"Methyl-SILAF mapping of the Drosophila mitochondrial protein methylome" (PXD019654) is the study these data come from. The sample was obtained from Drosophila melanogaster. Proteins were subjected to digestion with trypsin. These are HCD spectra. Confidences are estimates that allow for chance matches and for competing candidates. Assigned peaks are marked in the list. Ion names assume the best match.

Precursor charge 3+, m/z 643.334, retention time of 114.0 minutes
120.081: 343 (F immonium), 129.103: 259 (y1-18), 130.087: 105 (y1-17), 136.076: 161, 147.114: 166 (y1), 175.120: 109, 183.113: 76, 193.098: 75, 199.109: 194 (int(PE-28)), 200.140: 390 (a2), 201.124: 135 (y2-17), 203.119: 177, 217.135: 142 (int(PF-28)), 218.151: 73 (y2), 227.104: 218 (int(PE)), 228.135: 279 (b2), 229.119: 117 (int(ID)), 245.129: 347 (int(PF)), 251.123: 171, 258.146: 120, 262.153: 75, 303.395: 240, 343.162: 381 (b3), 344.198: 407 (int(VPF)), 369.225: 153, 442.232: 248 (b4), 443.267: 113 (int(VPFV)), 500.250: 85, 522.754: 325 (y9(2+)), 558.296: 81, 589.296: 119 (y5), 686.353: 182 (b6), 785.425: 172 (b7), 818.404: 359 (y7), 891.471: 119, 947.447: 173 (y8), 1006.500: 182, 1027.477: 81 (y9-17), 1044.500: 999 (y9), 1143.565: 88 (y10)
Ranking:
- NIDVPFVVPETQNEQAK (99%)
PTMs: none
Molecular formula: C85H134N22O29
Bonds covered: 11 of 16